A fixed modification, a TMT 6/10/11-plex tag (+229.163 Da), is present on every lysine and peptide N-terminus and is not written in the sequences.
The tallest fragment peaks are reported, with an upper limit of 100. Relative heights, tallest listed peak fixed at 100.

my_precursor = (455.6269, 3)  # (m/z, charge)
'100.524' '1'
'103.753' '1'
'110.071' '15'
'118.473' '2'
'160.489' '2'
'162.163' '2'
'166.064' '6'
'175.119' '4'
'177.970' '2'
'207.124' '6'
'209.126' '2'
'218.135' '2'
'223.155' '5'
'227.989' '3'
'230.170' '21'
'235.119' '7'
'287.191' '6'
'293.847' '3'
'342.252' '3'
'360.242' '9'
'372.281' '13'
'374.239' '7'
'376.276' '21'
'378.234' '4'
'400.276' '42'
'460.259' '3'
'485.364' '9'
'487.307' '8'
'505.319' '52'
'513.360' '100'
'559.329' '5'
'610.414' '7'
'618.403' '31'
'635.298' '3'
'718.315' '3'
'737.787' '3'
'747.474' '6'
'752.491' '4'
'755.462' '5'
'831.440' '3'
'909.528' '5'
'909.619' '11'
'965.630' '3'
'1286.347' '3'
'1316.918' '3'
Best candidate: GLLPHIEK, probability 0.99
Molecular formula: C58[13C]8H111N13[15N]2O15; Calculated mass: 1363.8593 Da; Precursor mass error: -0.3 ppm; Matched intensity: 79%; Protein: Trafficking protein particle complex subunit 8 (TRAPPC8, A0A8C0SEB8); Residues: 359-366; Protein's organism: Canis lupus
Fragment matches:
376.276	y1+
505.319	y2+
618.403	y3+
755.462	y4+
378.234	y4++
287.191	b1+
400.276	b2+
513.360	b3+
610.414	b4+
747.474	b5+
374.239	b5++
487.307	y2-H2O+
372.281	a2+
485.364	a3+
207.124	internal-PH-CO
235.119	internal-PH
110.071	immonium H
230.170	intact tag

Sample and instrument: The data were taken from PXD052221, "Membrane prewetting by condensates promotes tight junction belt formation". The specimen is from Canis lupus familiaris. APEX2 biotin-phenol labelling, SP3 digestion with trypsin, TMT10plex labelling, high-pH fractionation into 6 fractions, nanoLC on Orbitrap Fusion Lumos, data-dependent acquisition. The sample: strain: MDCK-II. Protease for the digest: trypsin. Run on Orbitrap Fusion Lumos.